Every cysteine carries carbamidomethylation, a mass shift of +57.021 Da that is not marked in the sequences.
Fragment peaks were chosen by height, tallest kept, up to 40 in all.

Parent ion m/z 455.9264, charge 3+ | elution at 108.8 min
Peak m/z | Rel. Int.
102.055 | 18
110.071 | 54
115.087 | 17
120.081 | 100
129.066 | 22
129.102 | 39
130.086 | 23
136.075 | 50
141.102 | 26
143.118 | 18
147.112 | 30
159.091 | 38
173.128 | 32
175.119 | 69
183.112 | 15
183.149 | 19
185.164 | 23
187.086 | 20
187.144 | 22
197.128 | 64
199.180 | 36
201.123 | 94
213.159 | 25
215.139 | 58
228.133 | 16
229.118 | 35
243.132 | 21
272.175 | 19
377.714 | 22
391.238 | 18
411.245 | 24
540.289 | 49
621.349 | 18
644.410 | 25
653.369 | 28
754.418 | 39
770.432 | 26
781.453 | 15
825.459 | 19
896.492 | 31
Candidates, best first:
- LWSLADHALIAR - 60%
Observed mass: 1364.757 Da
Fragment annotation:
175.12: y1
272.18: a2
110.07: immonium H
159.09: immonium W
Probably co-isolated: EIDIAATLEHVR, 3+, precursor 456.25. Ions: b2 243.13, y3 411.25, y4 540.29, y5 653.37, y6 754.42, y7 825.46, y8 896.49

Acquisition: In terms of species, the sample is from Mus musculus. Sample details: genotype: wild type. Cleavage enzyme: trypsin. MS instrument: Q Exactive Plus | fragmentation: HCD.